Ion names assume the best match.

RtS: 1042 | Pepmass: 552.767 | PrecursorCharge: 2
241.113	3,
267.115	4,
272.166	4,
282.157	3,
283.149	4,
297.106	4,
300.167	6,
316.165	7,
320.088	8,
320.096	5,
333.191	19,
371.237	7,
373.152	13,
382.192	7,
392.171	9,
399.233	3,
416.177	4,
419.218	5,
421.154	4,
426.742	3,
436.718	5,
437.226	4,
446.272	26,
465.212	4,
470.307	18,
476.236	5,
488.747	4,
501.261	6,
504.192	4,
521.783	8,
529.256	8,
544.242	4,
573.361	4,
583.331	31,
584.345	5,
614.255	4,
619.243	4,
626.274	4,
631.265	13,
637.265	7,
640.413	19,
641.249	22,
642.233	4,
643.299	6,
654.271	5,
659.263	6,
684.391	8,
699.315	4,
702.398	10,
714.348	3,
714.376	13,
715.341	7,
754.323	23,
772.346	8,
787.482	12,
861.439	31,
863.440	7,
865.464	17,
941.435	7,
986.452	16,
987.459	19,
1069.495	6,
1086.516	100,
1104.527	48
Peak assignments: y2-NH3+ = 316.165, y2+ = 333.191, b3-H2O+ = 373.152, internal MHL = 382.192, internal FMH = 416.177, internal HLW = 437.226, y3+ = 446.272, b4-H2O+ = 504.192, internal FMHL = 529.256, y4+ = 583.331, a5+ = 631.265, b5-H2O+ = 641.249, b5-NH3+ = 642.233, b5+ = 659.263, y5+ = 714.376, b6-H2O+ = 754.323, b6+ = 772.346, y6+ = 861.439, precursor+ = 1104.527
Likeliest peptide: ENFMHLWK 99%
Share of listed intensity explained: 42% | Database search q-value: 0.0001 | From protein: GPI ethanolamine phosphate transferase 2 (LAS21, P40367) | Taxon: Saccharomyces cerevisiae

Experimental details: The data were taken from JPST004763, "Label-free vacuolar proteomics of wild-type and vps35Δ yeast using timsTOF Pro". The material is from Saccharomyces cerevisiae. Conditions of this sample: strain: BY4741; material: isolated vacuoles; genotype: vps35 deletion; time: stationary phase. Cleavage enzyme: trypsin. Mass spectrometer used: timsTOF Pro.